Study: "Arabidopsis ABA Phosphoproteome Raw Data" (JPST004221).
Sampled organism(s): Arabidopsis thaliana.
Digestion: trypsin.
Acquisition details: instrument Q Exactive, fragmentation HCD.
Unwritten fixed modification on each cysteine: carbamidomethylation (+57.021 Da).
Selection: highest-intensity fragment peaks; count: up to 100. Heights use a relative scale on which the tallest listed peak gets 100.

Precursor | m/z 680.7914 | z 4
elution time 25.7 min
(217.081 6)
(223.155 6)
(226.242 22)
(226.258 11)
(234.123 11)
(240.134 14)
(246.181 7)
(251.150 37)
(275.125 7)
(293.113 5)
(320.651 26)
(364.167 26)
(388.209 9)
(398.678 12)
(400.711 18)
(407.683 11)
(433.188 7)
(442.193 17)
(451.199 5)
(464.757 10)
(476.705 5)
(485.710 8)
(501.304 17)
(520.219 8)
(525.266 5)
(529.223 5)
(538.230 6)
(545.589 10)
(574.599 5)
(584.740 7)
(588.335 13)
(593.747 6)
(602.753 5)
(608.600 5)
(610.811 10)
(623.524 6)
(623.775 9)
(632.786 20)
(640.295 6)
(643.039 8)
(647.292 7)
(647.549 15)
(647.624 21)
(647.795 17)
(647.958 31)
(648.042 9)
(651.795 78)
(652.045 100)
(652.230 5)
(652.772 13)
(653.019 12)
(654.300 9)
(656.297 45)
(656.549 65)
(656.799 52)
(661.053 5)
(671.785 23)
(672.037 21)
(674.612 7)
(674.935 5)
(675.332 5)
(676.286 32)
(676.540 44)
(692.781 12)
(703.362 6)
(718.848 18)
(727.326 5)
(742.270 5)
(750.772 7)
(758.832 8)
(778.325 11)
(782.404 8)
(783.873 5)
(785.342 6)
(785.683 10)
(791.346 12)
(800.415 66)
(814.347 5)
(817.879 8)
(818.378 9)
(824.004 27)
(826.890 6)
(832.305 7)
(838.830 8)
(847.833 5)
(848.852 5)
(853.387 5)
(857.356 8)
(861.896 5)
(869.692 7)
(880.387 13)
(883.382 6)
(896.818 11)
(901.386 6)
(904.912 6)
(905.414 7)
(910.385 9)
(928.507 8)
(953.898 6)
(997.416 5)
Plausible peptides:
#1 IHHHDSSSS[Phospho]SESEYEKPDSPSAVK (65%)
#2 IHHHDSSSSS[Phospho]ESEYEKPDSPSAVK (20%)
#3 IHHHDSSS[Phospho]SSESEYEKPDSPSAVK (10%)
#4 IHHHDSSSSSES[Phospho]EYEKPDSPSAVK (5%)
What each peak is for the first candidate:
800.415: y8
656.549: p-H3PO4⁴⁺ isotope
656.799: p-H3PO4⁴⁺ 2nd isotope
656.297: p-H3PO4⁴⁺
676.540: p-NH3⁴⁺
251.150: b2
676.286: p-H2O⁴⁺
824.004: y22³⁺
320.651: b5²⁺
364.167: b6²⁺
718.848: y13²⁺
400.711: y8²⁺
501.304: y5
442.193: b8-H2O²⁺
588.335: y6
398.678: b7-H2O²⁺
407.683: b7²⁺
778.325: y21³⁺
896.818: b15²⁺
610.811: y11²⁺
464.757: y9²⁺
818.378: y15-NH3²⁺
388.209: b3
910.385: y16²⁺
928.507: y9
817.879: y15-H2O²⁺
782.404: y8-H2O
485.710: b9-H3PO4²⁺
275.125: internal HH
750.772: b13²⁺
905.414: y17-H3PO4²⁺ isotope
832.305: b14²⁺
246.181: y2
869.692: y23³⁺
223.155: a2
593.747: b11-H3PO4²⁺
703.362: y7
953.898: y17²⁺
901.386: b8
217.081: internal SE
640.295: b5
826.890: y15²⁺
883.382: b8-H2O
904.912: y17-H3PO4²⁺
451.199: b8²⁺
727.326: b6
529.223: b10-H3PO4²⁺
293.113: internal EY
675.332: y12²⁺
997.416: y18²⁺
847.833: b15-H3PO4²⁺
525.266: b4